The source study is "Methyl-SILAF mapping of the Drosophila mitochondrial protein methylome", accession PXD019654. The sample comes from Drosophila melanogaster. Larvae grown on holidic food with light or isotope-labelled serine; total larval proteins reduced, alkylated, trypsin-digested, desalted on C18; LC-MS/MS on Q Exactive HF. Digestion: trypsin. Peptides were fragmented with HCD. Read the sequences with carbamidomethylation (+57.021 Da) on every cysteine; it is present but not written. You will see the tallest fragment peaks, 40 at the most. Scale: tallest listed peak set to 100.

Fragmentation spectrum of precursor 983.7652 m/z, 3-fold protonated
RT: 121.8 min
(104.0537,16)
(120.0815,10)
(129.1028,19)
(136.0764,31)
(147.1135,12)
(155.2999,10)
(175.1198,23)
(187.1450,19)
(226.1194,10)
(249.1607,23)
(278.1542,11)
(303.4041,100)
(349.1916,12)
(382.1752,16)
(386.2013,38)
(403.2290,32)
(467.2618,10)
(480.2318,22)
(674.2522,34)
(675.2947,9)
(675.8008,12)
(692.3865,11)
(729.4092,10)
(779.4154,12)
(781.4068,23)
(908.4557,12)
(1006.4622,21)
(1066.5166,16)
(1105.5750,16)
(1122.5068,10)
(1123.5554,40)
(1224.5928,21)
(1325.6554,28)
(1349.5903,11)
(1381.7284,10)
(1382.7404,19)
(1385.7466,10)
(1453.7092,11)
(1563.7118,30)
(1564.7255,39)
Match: ACNLFHGNSASCGTM[Oxidation]TTGGTESIVMAMK (0.90)
Mods: oxidation on M15
Explained intensity: 29%
Backbone bonds with an ion: 11 of 27
Protein match: Sphingosine-1-phosphate lyase (Sply, Q9V7Y2)
Location: 180-207
Precursor neutral mass: 2948.274 Da
Termini: one end was not made by the enzyme
Marked peaks:
147.1135 y1
278.1542 y2
349.1916 y3
480.2318 y4
692.3865 y6
779.4154 y7
908.4557 y8
1066.5166 y10
1123.5554 y11
1224.5928 y12
1325.6554 y13
129.1028 y1-H2O
104.0537 imm. M
120.0815 imm. F